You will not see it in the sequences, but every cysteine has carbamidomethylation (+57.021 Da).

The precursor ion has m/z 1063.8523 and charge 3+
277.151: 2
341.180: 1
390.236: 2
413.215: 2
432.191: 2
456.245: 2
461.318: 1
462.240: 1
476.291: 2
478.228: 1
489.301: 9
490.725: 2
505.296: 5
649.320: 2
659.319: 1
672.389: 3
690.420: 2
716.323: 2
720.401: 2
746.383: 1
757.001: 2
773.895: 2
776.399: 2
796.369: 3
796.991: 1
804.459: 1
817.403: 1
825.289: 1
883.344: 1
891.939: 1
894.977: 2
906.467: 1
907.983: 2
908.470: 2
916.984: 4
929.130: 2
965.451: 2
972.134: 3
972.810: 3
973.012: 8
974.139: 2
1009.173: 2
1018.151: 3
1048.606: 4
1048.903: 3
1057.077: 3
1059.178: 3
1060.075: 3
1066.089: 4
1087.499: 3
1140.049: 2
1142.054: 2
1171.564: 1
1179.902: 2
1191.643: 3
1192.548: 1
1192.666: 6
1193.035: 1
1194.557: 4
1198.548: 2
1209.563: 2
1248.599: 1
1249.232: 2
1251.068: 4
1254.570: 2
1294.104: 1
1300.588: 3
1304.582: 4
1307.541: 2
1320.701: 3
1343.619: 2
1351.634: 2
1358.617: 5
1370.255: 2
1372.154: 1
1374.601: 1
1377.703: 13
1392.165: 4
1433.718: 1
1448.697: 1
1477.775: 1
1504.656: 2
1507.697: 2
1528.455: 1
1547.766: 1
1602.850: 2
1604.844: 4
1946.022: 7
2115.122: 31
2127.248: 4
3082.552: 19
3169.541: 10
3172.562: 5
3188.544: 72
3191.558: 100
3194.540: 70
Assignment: not identified
Measured neutral mass: 3188.535 Da

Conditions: Species sampled: Homo sapiens. The protease here was trypsin. Instrument | timsTOF Pro. Fragment m/z values are singly charged equivalents where a charge could be assigned, and as recorded otherwise.